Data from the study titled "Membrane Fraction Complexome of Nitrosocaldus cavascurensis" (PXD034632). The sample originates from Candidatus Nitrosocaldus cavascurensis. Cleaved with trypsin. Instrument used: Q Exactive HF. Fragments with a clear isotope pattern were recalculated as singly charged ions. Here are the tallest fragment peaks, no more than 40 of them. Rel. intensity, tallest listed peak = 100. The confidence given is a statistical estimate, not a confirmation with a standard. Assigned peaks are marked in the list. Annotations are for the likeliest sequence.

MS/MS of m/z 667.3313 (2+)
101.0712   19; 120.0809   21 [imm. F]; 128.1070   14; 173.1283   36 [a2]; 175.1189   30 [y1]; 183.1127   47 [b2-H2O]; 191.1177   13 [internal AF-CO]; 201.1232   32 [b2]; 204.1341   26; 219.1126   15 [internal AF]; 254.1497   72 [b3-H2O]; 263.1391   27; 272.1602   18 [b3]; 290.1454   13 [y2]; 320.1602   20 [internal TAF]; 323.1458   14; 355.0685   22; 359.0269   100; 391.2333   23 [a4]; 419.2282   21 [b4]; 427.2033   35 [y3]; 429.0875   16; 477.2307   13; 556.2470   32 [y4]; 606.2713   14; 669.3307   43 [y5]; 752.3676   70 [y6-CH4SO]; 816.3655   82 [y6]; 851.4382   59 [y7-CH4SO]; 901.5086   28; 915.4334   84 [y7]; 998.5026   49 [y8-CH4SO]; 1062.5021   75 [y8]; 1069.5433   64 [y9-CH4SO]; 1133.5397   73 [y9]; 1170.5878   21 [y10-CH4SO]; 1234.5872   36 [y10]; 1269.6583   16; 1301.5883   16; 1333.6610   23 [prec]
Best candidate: VTAFVM[Oxidation]LEHDR
Confidence in the match: very strong, 99%
Also possible: none
Modified residues: oxidation on M6
Calculated mass: 1332.6496 Da
Protein match: YNCE-like beta-propeller domain-containing protein (NCAV_0415, A0A2K5APS5)
Protein's organism: Candidatus Nitrosocaldus
Precursor neutral mass: 1332.648 Da
Peptide ends: one end was not made by the enzyme
Residues the ladder does not order: none